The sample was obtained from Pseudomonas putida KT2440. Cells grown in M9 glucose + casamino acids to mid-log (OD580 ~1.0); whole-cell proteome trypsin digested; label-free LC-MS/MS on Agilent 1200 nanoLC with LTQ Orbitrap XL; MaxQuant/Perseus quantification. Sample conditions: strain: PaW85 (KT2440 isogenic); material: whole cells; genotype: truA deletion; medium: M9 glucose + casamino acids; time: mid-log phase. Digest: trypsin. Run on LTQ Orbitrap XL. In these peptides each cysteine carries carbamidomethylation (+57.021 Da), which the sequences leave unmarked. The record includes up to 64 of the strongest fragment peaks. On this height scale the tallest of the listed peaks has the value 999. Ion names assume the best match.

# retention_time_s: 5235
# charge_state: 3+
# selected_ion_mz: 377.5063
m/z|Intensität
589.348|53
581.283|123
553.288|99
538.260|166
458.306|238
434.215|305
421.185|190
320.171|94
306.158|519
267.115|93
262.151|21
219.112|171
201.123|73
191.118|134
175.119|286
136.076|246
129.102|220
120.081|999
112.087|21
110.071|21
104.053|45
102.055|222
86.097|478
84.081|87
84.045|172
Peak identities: 175.119 y1 +R | 306.158 y2 +M | 421.185 y3 +D | 320.171 b2 +RY | 434.215 b3 +N | 581.283 b4 +F | 553.288 a4 | 84.045 imm E-H2O | 102.055 imm E | 104.053 imm M | 112.087 imm R-NH3 | 120.081 imm F | 136.076 imm Y
Suggested sequence: RYNFEDMR
Estimated probability: 99%
Next best: -
Chemical formula: C48H71N15O15S
Calculated mass: 1129.4975 Da
Mass error: -0.4 ppm
Explained intensity: 65%
Bonds covered: 6 of 7
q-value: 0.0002
Source protein: AsmA domain-containing protein (PP_0287, Q88R47)
Residues: 241-248
Neutral mass: 1129.497 Da
Residues the ladder does not order: R1-Y2